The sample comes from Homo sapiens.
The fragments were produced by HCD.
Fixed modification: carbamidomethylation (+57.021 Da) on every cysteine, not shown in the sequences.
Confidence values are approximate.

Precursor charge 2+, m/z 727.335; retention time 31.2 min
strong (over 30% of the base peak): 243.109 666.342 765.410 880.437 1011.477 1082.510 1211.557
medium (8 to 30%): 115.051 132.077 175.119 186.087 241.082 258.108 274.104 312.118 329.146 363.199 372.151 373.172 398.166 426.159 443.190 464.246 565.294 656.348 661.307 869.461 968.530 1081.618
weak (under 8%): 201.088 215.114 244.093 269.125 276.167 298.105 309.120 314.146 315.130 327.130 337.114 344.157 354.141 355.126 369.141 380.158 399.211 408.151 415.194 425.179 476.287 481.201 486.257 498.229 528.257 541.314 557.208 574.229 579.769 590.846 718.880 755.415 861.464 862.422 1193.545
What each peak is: 175.119 (y1); 276.167 (y2); 363.199 (y3); 464.246 (y4); 565.294 (y5); 666.342 (y6); 765.410 (y7); 880.437 (y8); 1011.477 (y9); 1082.510 (y10); 1211.557 (y11); 115.051 (b2); 243.109 (b3); 372.151 (b4); 443.190 (b5); 574.229 (b6); 862.422 (y8-H2O); 1193.545 (y11-H2O); 661.307 (y12-H2O²⁺); 354.141 (b4-H2O); 355.126 (b4-NH3); 425.179 (b5-H2O); 426.159 (b5-NH3); 557.208 (b6-NH3); 215.114 (a3); 344.157 (a4); 415.194 (a5); 186.087 (int. GQ); 201.088 (int. EA); 258.108 (int. QE); 315.130 (int. GQE); 329.146 (int. QEA)
Possible peptides:
#1 GGQEAMDVTTTSTR 99%
Mods: none | Monoisotopic mass: 1452.6515 Da | Share of listed intensity explained: 74% | Source protein: Eukaryotic translation initiation factor 3 subunit I (EIF3I, Q13347) | Neutral mass: 1452.655 Da | Residues whose order the peaks leave open: none
Likely interfering peptide: SGEVLVNVKEHSR [z=2] - 274.104 (b3); 373.172 (b4); 399.211 (y3); 486.257 (b5); 528.257 (y4); 656.348 (y5); 755.415 (y6); 869.461 (y7); 968.530 (y8); 1081.618 (y9)